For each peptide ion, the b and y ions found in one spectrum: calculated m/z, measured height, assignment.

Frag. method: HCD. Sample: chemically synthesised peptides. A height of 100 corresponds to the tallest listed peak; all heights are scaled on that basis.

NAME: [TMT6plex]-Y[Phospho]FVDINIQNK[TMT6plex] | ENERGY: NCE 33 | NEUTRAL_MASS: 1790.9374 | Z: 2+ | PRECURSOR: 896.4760
#mass  RelativeIntensity  Annotation
376.2757  77  y1+
473.1999  48  b1+
490.3187  41  y2+
618.3773  51  y3+
620.2683  29  b2+
719.3367  36  b3+
731.4613  22  y4+
834.3636  100  b4+
845.5042  37  y5+
947.4477  23  b5+
958.5883  53  y6+
1061.4906  26  b6+
1073.6152  26  y7+
1172.6836  8  y8+
1174.5747  16  b7+
1302.6333  11  b8+
1319.7521  15  y9+
1416.6761  7  b9+

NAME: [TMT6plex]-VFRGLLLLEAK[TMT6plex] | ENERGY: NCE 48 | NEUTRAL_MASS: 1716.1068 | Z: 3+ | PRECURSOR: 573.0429
#mass  RelativeIntensity  Annotation
316.7077  26  b3++
329.2386  49  b1+
345.2234  18  y4++
376.2757  98  y1+
401.7605  28  b5++
447.3128  100  y2+
458.3025  43  b6++
476.3070  23  b2+
514.8445  33  b7++
571.3866  16  b8++
576.3555  68  y3+
632.4081  8  b3+
635.9079  16  b9++
671.4265  9  b10++
689.4296  45  b4+
694.9450  5  y10++
802.5137  33  b5+
915.5977  22  b6+
1028.6917  11  y7+
1085.7131  4  y8+
1270.8085  3  b9+

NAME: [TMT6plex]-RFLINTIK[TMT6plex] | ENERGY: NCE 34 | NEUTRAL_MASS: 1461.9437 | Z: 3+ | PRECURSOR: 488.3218
#mass  RelativeIntensity  Annotation
193.6393  13  b1++
267.1735  11  b2++
323.7155  18  b3++
376.2757  100  y1+
380.2576  9  b4++
386.2713  6  b1+
437.2790  26  b5++
487.8029  27  b6++
489.3598  52  y2+
533.3397  3  b2+
544.3449  8  b7++
590.4075  33  y3+
646.4238  16  b3+
704.4504  34  y4+
759.5079  10  b4+
817.5345  6  y5+
873.5508  10  b5+
974.5984  8  b6+
1077.6869  2  y7+
1087.6825  6  b7+

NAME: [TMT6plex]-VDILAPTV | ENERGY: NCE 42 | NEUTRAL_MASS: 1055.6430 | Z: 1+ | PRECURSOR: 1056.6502
#mass  RelativeIntensity  Annotation
219.1339  2  y2+
316.1867  1  y3+
329.2386  8  b1+
444.2656  100  b2+
557.3496  22  b3+
670.4337  8  b4+
741.4708  1  b5+

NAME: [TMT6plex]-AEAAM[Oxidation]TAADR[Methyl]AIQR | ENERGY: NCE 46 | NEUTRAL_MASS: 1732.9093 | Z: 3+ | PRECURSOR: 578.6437
#mass  RelativeIntensity  Annotation
175.1190  96  y1+
301.2073  35  b1+
303.1775  13  y2+
329.2114  70  y5++
386.7249  2  y6++
416.2616  17  y3+
422.2434  5  y7++
430.2499  73  b2+
457.7620  72  y8++
487.2987  42  y4+
501.2870  94  b3+
508.2858  12  y9++
572.3242  100  b4+
657.4155  5  y5+
719.3596  4  b5+

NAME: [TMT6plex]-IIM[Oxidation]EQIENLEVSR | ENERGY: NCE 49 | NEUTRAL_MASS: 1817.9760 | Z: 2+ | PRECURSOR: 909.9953
#mass  RelativeIntensity  Annotation
175.1190  57  y1+
262.1510  17  y2+
343.2543  100  b1+
361.2194  32  y3+
456.3383  43  b2+
490.2620  8  y4+
603.3461  12  y5+
717.3890  20  y6+
732.4163  4  b4+
846.4316  6  y7+
860.4749  6  b5+
959.5156  4  y8+
1087.5742  5  y9+
1216.6168  4  y10+

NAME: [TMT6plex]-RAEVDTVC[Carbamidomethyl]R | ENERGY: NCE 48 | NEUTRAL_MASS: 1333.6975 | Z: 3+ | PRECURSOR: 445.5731
#mass  RelativeIntensity  Annotation
175.1190  66  y1+
193.6393  28  b1++
293.6791  40  b3++
335.1496  24  y2+
343.2133  7  b4++
386.2713  5  b1+
400.7268  100  b5++
434.2180  17  y3+
451.2507  7  b6++
535.2657  37  y4+
586.3510  5  b3+
650.2927  17  y5+
685.4194  4  b4+
749.3610  4  y6+
800.4464  20  b5+
901.4941  4  b6+
949.4407  4  y8+

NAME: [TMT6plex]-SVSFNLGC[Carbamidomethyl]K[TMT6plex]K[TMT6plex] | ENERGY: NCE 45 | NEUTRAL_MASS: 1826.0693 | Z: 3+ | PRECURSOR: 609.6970
#mass  RelativeIntensity  Annotation
317.2022  100  b1+
367.2704  6  y2++
376.2757  53  y1+
416.2707  48  b2+
447.2858  4  y3++
475.7965  8  y4++
503.3027  65  b3+
532.3386  5  y5++
589.3600  5  y6++
650.3711  31  b4+
662.8942  3  y7++
706.4102  9  y8++
733.5336  7  y2+
755.9445  2  y9++
764.4140  62  b5+
877.4981  16  b6+
893.5643  6  y3+
934.5195  12  b7+
950.5858  24  y4+
1063.6698  7  y5+
1094.5502  5  b8+
1177.7128  5  y6+

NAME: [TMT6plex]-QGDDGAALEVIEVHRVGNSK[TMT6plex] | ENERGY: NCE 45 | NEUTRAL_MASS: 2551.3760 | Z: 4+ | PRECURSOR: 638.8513
#mass  RelativeIntensity  Annotation
358.2288  15  b1+
367.2239  4  y5++
376.2757  70  y1+
415.2502  6  b2+
445.2745  10  y6++
463.3078  9  y2+
513.8040  15  y7++
530.2772  26  b3+
563.3381  32  y8++
577.3507  3  y3+
617.6932  3  y15+++
627.8594  28  y9++
634.3721  25  y4+
645.3041  44  b4+
684.4015  39  y10++
702.3256  85  b5+
733.4406  24  y5+
733.9357  18  y11++
773.3627  97  b6+
798.4570  14  y12++
844.3998  100  b7+
957.4839  15  b8+
1026.6006  5  y7+
1086.5265  10  b9+

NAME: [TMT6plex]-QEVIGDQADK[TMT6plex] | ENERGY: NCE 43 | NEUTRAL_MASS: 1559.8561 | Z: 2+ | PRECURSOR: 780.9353
#mass  RelativeIntensity  Annotation
358.2288  43  b1+
376.2757  74  y1+
487.2714  100  b2+
488.2691  11  y7++
491.3027  13  y2+
562.3398  10  y3+
586.3398  51  b3+
690.3984  18  y4+
699.4238  16  b4+
756.4453  4  b5+
805.4253  4  y5+
862.4468  13  y6+
871.4723  22  b6+
975.5308  7  y7+
999.5308  4  b7+
1074.5992  2  y8+
1185.5948  3  b9+
1203.6418  2  y9+

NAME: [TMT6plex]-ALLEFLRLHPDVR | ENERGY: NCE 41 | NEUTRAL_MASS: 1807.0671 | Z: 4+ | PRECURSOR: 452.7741
#mass  RelativeIntensity  Annotation
175.1190  39  y1+
243.6372  32  y4++
274.1874  100  y2+
301.2073  71  b1+
389.2143  60  y3+
414.2914  79  b2+
446.7592  2  y7++
486.2671  38  y4+
503.3012  6  y8++
527.3754  27  b3+
536.8395  42  b7++
576.8354  9  y9++
593.3815  3  b8++
623.3260  7  y5+
641.3568  7  y10++
656.4180  28  b4+
661.9109  3  b9++
697.8988  3  y11++
736.4100  7  y6+
803.4865  15  b5+
916.5705  8  b6+

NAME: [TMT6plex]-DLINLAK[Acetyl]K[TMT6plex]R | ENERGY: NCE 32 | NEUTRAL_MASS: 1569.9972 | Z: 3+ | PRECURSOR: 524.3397
#mass  RelativeIntensity  Annotation
175.1190  100  y1+
266.6920  7  y2++
345.1971  68  b1+
351.7448  9  y3++
387.2634  9  y4++
443.8054  12  y5++
458.2812  55  b2+
500.8269  19  y6++
532.3768  4  y2+
557.3689  31  y7++
571.3653  50  b3+
613.9109  75  y8++
685.4082  82  b4+
698.9500  61  b8++
702.4824  6  y3+
773.5195  4  y4+
798.4922  18  b5+
869.5294  12  b6+
1000.6465  4  y6+
1039.6349  3  b7+